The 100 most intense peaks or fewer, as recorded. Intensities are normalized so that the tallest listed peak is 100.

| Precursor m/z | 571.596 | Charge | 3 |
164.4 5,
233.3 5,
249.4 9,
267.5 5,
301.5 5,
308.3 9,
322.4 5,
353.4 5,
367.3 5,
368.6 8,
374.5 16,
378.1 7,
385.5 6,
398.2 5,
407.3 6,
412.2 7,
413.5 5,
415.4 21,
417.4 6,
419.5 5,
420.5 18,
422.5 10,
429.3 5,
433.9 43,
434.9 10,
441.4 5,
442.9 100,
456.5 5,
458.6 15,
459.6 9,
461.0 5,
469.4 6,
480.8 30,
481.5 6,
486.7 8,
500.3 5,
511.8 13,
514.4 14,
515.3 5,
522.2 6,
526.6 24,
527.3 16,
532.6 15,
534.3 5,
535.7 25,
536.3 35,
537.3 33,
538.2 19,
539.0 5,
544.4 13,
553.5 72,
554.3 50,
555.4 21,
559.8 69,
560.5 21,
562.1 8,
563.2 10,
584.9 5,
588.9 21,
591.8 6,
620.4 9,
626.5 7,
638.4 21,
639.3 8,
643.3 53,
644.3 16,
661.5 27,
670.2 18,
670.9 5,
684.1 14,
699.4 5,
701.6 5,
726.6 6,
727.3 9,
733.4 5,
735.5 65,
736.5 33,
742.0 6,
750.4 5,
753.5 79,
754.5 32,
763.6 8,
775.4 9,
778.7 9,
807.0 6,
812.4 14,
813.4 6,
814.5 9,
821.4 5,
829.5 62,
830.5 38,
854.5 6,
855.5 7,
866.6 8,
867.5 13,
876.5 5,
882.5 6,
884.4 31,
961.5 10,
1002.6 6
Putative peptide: VNNWEWMDTYLNK (near certain, 99%)
Molecular formula: C78H109N19O23S | Calculated monoisotopic mass: 1711.7664 Da | Bonds covered: 8 of 12 | Order taken from the database: V1-N2, N3-W4, L11-K13
Explained peaks: 638.4 -> y(5), 753.5 -> y(6), 884.4 -> y(7), 442.9 -> y(7)(2+), 535.7 -> y(8)(2+), 750.4 -> y(11)(2+), 514.4 -> b(4), 643.3 -> b(5), 829.5 -> b(6), 415.4 -> b(6)(2+), 480.8 -> b(7)(2+), 588.9 -> b(9)(2+), 670.2 -> b(10)(2+), 620.4 -> y(5)-H2O, 812.4 -> b(6)-NH3, 661.5 -> b(10)-H2O(2+), 515.3 -> b(4) isotope, 639.3 -> y(5) isotope, 644.3 -> b(5) isotope, 754.5 -> y(6) isotope, 813.4 -> b(6)-NH3 isotope, 830.5 -> b(6) isotope

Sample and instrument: Species listed for the study: Bathymodiolus thermophilus and Bathymodiolus azoricus. Sample conditions: material: gill tissue. Cleavage enzyme: trypsin. The fragment scans are low resolution (about ±0.5 m/z).